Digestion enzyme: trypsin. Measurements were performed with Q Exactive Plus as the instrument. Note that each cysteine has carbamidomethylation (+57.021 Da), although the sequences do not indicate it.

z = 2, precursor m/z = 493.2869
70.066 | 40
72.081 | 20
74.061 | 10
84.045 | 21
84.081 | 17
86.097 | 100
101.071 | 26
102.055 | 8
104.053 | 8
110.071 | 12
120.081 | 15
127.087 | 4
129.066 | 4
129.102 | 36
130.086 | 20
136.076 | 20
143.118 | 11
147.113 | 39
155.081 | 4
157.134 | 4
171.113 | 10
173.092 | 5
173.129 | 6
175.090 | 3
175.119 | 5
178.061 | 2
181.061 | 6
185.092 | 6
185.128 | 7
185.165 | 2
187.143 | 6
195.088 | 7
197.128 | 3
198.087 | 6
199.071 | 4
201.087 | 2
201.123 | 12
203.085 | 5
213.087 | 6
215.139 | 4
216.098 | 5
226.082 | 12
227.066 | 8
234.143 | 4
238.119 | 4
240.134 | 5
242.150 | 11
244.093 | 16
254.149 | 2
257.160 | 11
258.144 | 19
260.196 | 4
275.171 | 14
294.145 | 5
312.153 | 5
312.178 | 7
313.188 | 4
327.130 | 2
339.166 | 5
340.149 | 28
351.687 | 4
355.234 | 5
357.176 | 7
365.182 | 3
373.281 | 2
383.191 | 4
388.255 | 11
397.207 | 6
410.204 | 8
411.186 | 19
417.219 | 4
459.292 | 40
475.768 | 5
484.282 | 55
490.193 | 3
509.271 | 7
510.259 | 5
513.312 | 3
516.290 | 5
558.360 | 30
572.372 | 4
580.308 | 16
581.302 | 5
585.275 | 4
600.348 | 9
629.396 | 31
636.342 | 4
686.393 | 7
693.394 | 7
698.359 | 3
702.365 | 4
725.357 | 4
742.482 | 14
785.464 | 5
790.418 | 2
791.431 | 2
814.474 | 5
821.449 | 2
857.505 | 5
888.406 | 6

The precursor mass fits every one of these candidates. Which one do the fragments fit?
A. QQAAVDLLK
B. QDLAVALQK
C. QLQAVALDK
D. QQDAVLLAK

It is B, QDLAVALQK. b and y ion matches: 4 for A, 10 for B, 3 for C and 2 for D.

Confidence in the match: 0.99
Peak identities:
86.10  imm L/I
484.28  precursor-H2O²⁺
459.29  y(4)
147.11  y(1)
129.10  y(1)-H2O
629.40  y(6)
558.36  y(5)
340.15  b(3)-NH3
101.07  a(1)
84.05  imm Q-NH3
72.08  imm V
130.09  y(1)-NH3
411.19  b(4)-NH3
258.14  y(2)-NH3
84.08  imm K-NH3
580.31  b(6)-H2O
244.09  b(2)
275.17  y(2)
742.48  y(7)
226.08  b(2)-H2O
388.26  y(3)
143.12  int. AV-CO
257.16  y(2)-H2O
242.15  int. LQ
171.11  int. AV
410.20  b(4)-H2O
227.07  b(2)-NH3
357.18  b(3)
509.27  b(5)-H2O
185.13  int. LA
693.39  b(7)-H2O
339.17  b(3)-H2O
857.51  y(8)
216.10  a(2)
355.23  int. LAVA
510.26  b(5)-NH3
157.13  int. LA-CO
313.19  int. ALQ
821.45  b(8)-H2O
Probably co-isolated: AMVGIVAGGGR, charge 2, m/z 494.27; its peaks: y(1) 175.12, b(2) 203.09, y(5) 417.22, y(6) 516.29, y(8) 686.39, y(9) 785.46